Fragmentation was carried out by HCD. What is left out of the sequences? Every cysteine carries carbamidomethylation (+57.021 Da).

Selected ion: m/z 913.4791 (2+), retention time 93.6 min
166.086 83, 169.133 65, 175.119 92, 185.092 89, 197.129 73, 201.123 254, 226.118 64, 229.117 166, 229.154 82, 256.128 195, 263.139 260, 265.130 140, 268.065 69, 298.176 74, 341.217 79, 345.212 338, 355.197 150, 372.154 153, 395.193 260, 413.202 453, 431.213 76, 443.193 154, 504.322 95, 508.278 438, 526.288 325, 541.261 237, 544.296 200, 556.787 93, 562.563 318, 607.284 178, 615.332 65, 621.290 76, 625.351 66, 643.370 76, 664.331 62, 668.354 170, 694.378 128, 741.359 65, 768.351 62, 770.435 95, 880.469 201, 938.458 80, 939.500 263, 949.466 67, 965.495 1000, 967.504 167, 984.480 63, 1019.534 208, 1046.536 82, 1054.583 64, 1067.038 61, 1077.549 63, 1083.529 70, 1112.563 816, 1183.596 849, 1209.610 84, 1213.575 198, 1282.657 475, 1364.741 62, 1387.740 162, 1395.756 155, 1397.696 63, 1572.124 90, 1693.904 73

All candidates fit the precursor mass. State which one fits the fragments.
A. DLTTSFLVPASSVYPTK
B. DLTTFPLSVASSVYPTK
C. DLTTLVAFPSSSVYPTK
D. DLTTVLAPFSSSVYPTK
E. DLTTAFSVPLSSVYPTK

Choice C, DLTTLVAFPSSSVYPTK. Matched ions (b and y): 6 for A, 6 for B, 13 for C, 10 for D and 6 for E.

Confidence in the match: very strong, 99%
Peak assignments:
345.212  y3
508.278  y4
694.378  y6
965.495  y9
1112.563  y10
556.787  y10++
1183.596  y11
1282.657  y12
1395.756  y13
229.117  b2
431.213  b4
544.296  b5
643.370  b6
1693.904  y16-NH3
413.202  b4-H2O
526.288  b5-H2O
625.351  b6-H2O
201.123  a2
185.092  internal PS
263.139  internal VY
621.290  internal PSSSVY